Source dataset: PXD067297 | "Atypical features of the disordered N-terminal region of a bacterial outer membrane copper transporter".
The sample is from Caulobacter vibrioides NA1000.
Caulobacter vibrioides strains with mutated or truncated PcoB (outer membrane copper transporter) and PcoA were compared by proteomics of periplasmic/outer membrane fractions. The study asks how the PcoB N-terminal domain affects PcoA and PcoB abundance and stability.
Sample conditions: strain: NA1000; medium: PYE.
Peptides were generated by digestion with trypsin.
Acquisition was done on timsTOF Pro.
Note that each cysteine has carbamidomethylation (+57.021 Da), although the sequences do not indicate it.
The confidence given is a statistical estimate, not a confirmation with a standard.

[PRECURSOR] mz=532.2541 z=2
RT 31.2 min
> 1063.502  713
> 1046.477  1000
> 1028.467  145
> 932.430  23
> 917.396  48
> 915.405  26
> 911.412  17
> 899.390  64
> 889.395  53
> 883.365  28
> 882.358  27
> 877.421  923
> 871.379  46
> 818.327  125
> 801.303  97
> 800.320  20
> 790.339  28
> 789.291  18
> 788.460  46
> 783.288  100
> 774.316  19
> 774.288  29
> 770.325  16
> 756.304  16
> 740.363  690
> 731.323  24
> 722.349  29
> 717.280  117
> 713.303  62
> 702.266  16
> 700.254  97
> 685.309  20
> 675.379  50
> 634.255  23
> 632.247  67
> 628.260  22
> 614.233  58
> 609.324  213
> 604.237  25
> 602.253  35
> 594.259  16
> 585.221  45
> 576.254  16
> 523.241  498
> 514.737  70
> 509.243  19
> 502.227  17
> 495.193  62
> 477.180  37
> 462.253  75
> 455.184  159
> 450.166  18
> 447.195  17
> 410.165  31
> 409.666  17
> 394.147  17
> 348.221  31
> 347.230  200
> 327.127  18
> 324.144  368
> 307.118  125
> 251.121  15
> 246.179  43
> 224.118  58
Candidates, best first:
1. WHMFDTVK - 99%
Modified residues: none
Molecular formula: C50H70N12O12S
Calculated monoisotopic mass: 1062.4957 Da
Mass error: -1.9 ppm
Explained intensity: 55%
From protein: Succinate dehydrogenase flavoprotein subunit (CCNA_03642, A0A0H3CCQ9)
Position in protein: 70-77
Protein's organism: Caulobacter vibrioides
Neutral mass: 1062.494 Da
Order taken from the database: none
Assigned peaks: 246.179 -> y2, 347.230 -> y3, 462.253 -> y4, 609.324 -> y5, 740.363 -> y6, 877.421 -> y7, 324.144 -> b2, 455.184 -> b3, 602.253 -> b4, 717.280 -> b5, 818.327 -> b6, 409.666 -> b6++, 917.396 -> b7, 722.349 -> y6-H2O, 800.320 -> b6-H2O, 899.390 -> b7-H2O, 889.395 -> a7, 1063.502 -> parent, 495.193 -> int. MFDT